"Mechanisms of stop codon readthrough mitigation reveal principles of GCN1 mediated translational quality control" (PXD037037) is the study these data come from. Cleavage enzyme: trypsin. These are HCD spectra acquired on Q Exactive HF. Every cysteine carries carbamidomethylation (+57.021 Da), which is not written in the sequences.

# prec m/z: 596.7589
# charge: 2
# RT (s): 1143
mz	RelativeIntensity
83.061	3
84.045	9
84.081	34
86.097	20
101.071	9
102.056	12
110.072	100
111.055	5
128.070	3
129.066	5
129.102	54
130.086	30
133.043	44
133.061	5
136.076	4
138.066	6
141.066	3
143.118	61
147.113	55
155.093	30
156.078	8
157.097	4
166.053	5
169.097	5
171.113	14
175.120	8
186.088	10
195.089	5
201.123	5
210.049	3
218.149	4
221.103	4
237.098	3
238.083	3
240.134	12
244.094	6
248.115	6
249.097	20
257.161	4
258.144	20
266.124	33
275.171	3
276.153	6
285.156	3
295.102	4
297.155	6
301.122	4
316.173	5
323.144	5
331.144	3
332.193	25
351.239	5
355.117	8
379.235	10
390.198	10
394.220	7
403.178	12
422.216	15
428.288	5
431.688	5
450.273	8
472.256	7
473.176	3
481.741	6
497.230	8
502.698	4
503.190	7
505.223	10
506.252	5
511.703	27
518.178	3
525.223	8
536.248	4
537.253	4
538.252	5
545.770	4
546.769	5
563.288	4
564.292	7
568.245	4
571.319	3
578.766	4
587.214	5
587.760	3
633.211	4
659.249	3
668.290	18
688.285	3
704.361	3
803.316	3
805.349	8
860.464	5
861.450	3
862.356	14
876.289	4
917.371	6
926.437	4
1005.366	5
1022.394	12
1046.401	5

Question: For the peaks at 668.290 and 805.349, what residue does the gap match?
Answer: The gap is 137.059, which matches histidine (H), residue mass 137.059.

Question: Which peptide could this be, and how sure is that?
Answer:
1. GLCGHYDNEK: 99%

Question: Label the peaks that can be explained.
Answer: 147.11 = y1 | 276.15 = y2 | 390.20 = y3 | 505.22 = y4 | 668.29 = y5 | 805.35 = y6 | 403.18 = y6²⁺ | 431.69 = y7²⁺ | 1022.39 = y8 | 511.70 = y8²⁺ | 568.25 = y9²⁺ | 171.11 = b2 | 331.14 = b3 | 525.22 = b5 | 688.29 = b6 | 803.32 = b7 | 1046.40 = b9 | 129.10 = y1-H2O | 130.09 = y1-NH3 | 258.14 = y2-H2O | 1005.37 = y8-NH3 | 502.70 = y8-H2O²⁺ | 503.19 = y8-NH3²⁺ | 143.12 = a2 | 497.23 = a5 | 195.09 = GH internal | 244.09 = NE internal | 355.12 = CGH internal | 473.18 = GHYD internal | 518.18 = CGHY internal | 84.05 = imm(E-H2O) | 84.08 = imm(K-NH3) | 86.10 = imm(L/I) | 102.06 = imm(E) | 110.07 = imm(H) | 133.04 = imm(C(cam)) | 136.08 = imm(Y)

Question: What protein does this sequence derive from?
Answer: Vitellogenin-6 (vit-6, P18948, Caenorhabditis elegans), residues 1477 to 1486.

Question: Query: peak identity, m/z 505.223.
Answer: The identity of the m/z 505.223 peak is y4: the last 4 residues (DNEK), charge 1+.

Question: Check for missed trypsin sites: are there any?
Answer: None present.